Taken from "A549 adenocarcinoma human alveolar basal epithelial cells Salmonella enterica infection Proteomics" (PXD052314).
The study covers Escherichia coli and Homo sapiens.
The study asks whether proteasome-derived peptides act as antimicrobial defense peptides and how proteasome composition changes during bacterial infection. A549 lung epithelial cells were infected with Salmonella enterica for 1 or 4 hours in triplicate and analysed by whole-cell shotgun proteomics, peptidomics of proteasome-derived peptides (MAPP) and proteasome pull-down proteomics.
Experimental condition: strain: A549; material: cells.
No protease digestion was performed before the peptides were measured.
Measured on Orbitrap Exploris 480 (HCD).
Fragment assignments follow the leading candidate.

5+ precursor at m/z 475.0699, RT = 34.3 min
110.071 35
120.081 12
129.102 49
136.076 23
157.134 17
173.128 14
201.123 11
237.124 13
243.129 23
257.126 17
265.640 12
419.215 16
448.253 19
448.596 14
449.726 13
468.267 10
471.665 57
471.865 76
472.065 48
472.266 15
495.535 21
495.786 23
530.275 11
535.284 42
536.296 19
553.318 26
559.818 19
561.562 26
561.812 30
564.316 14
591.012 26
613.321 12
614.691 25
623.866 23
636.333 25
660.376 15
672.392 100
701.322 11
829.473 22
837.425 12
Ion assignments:
* 448.253 = y4
* 535.284 = y5
* 636.333 = y6
* 559.818 = y11²⁺
* 623.866 = y12²⁺
* 672.392 = y13²⁺
* 448.596 = y13³⁺
* 829.473 = y16²⁺
* 553.318 = y16³⁺
* 591.012 = y17³⁺
* 614.691 = y18³⁺
* 660.376 = y19³⁺
* 530.275 = b4
* 265.640 = b4²⁺
* 257.126 = b4-NH3²⁺
* 449.726 = b8-NH3²⁺
* 471.665 = precursor-NH3⁵⁺
* 173.128 = int LS-CO
* 201.123 = int LS
* 110.071 = immonium H
* 136.076 = immonium Y
* 471.865 = precursor-NH3⁵⁺ M+1
* 472.065 = precursor-NH3⁵⁺ M+2
* 472.266 = precursor-NH3⁵⁺ M+3
Peptide: KTYHALSNLPKARAALTSARTT
Confidence: very likely
Runners-up: none in contention
Molecular formula: C103H175N33O31
Error: -0.0 ppm
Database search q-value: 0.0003
Residues the ladder does not order: K1-Y3, S7-L9, A12-L16, A19-T22